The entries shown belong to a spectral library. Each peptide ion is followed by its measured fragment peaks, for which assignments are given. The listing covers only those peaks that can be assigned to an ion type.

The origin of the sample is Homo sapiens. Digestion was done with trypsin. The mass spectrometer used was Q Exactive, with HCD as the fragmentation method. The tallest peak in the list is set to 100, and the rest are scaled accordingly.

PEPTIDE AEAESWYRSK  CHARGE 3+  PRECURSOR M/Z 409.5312
1) m/z=102.055 | y=55 | ann=imm E
2) m/z=129.102 | y=18 | ann=y(1)-18
3) m/z=130.086 | y=6 | ann=y(1)-17
4) m/z=136.075 | y=11 | ann=imm Y
5) m/z=147.112 | y=11 | ann=y(1)
6) m/z=159.091 | y=16 | ann=imm W
7) m/z=173.092 | y=100 | ann=a(2)
8) m/z=183.076 | y=8 | ann=b(2)-18
9) m/z=201.086 | y=52 | ann=b(2)
10) m/z=217.081 | y=4 | ann=internal ES
11) m/z=234.144 | y=3 | ann=y(2)
12) m/z=246.124 | y=5 | ann=internal SW-28
13) m/z=274.118 | y=4 | ann=internal SW
14) m/z=288.118 | y=4 | ann=internal AES
15) m/z=370.199 | y=9 | ann=y(5)^2+
16) m/z=390.243 | y=4 | ann=y(3)
17) m/z=404.706 | y=3 | ann=y(6)-18^2+
18) m/z=413.713 | y=30 | ann=y(6)^2+
19) m/z=469.230 | y=19 | ann=y(7)-18^2+
20) m/z=478.238 | y=9 | ann=y(7)^2+
21) m/z=504.745 | y=5 | ann=y(8)-18^2+
22) m/z=513.752 | y=38 | ann=y(8)^2+
23) m/z=535.300 | y=4 | ann=y(4)-18
24) m/z=553.308 | y=25 | ann=y(4)
25) m/z=569.269 | y=21 | ann=y(9)-18^2+
26) m/z=578.274 | y=6 | ann=y(9)^2+
27) m/z=739.388 | y=16 | ann=y(5)
28) m/z=826.416 | y=39 | ann=y(6)
29) m/z=955.453 | y=5 | ann=y(7)
Confidence in the match: 99%

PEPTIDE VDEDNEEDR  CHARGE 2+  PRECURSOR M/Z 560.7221
1) m/z=84.045 | y=15 | ann=imm E-18
2) m/z=87.056 | y=8 | ann=imm N
3) m/z=88.040 | y=8 | ann=imm D
4) m/z=102.055 | y=26 | ann=imm E
5) m/z=175.118 | y=46 | ann=y(1)
6) m/z=187.107 | y=73 | ann=a(2)
7) m/z=215.102 | y=86 | ann=b(2)
8) m/z=217.082 | y=9 | ann=internal DE-28
9) m/z=245.076 | y=36 | ann=internal DE
10) m/z=290.146 | y=30 | ann=y(2)
11) m/z=419.189 | y=25 | ann=y(3)
12) m/z=548.230 | y=27 | ann=y(4)
13) m/z=645.249 | y=11 | ann=y(5)-17
14) m/z=662.275 | y=47 | ann=y(5)
15) m/z=777.300 | y=71 | ann=y(6)
16) m/z=888.324 | y=12 | ann=y(7)-18
17) m/z=906.340 | y=83 | ann=y(7)
18) m/z=1021.373 | y=100 | ann=y(8)
Confidence in the match: 99%

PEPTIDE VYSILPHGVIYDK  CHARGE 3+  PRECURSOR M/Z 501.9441
1) m/z=110.071 | y=6 | ann=imm H
2) m/z=129.102 | y=19 | ann=y(1)-18
3) m/z=130.086 | y=17 | ann=y(1)-17
4) m/z=136.075 | y=100 | ann=imm Y
5) m/z=147.112 | y=31 | ann=y(1)
6) m/z=173.128 | y=32 | ann=internal SI-28
7) m/z=185.164 | y=18 | ann=internal VI-28
8) m/z=201.123 | y=35 | ann=internal SI
9) m/z=213.159 | y=9 | ann=internal VI
10) m/z=235.118 | y=10 | ann=internal PH
11) m/z=235.143 | y=53 | ann=a(2)
12) m/z=251.101 | y=5 | ann=internal YS
13) m/z=262.139 | y=8 | ann=y(2)
14) m/z=263.138 | y=11 | ann=b(2)
15) m/z=346.175 | y=17 | ann=internal YSI-18
16) m/z=364.186 | y=4 | ann=internal YSI
17) m/z=391.206 | y=6 | ann=internal PHGV
18) m/z=416.220 | y=23 | ann=y(7)^2+
19) m/z=425.201 | y=7 | ann=y(3)
20) m/z=455.740 | y=10 | ann=y(8)-18^2+
21) m/z=464.747 | y=23 | ann=y(8)^2+
22) m/z=504.292 | y=9 | ann=internal PHGVI
23) m/z=521.288 | y=6 | ann=y(9)^2+
24) m/z=538.283 | y=6 | ann=y(4)
25) m/z=621.347 | y=6 | ann=y(11)^2+
26) m/z=667.357 | y=3 | ann=internal PHGVIY
27) m/z=694.375 | y=19 | ann=y(6)
28) m/z=831.434 | y=11 | ann=y(7)
29) m/z=928.485 | y=49 | ann=y(8)
Confidence in the match: 99%

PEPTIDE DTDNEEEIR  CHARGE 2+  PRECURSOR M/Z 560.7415
1) m/z=84.045 | y=11 | ann=imm E-18
2) m/z=86.097 | y=31 | ann=imm L/I
3) m/z=88.040 | y=49 | ann=a(1)
4) m/z=102.055 | y=10 | ann=imm E
5) m/z=158.093 | y=3 | ann=y(1)-17
6) m/z=175.119 | y=59 | ann=y(1)
7) m/z=189.087 | y=100 | ann=a(2)
8) m/z=199.071 | y=48 | ann=b(2)-18
9) m/z=217.082 | y=56 | ann=b(2)
10) m/z=230.077 | y=8 | ann=internal DN
11) m/z=271.175 | y=3 | ann=y(2)-17
12) m/z=288.202 | y=51 | ann=y(2)
13) m/z=314.098 | y=22 | ann=b(3)-18
14) m/z=331.125 | y=3 | ann=internal TDN
15) m/z=332.108 | y=8 | ann=b(3)
16) m/z=417.245 | y=32 | ann=y(3)
17) m/z=429.124 | y=7 | ann=b(4)-17
18) m/z=528.275 | y=10 | ann=y(4)-18
19) m/z=546.287 | y=59 | ann=y(4)
20) m/z=551.739 | y=8 | ann=parent-18^2+
21) m/z=552.226 | y=7 | ann=parent-17^2+
22) m/z=575.190 | y=3 | ann=b(5)
23) m/z=657.313 | y=12 | ann=y(5)-18
24) m/z=675.330 | y=41 | ann=y(5)
25) m/z=772.343 | y=9 | ann=y(6)-17
26) m/z=789.373 | y=48 | ann=y(6)
27) m/z=886.389 | y=3 | ann=y(7)-18
28) m/z=887.372 | y=20 | ann=y(7)-17
29) m/z=904.399 | y=88 | ann=y(7)
Confidence in the match: 99%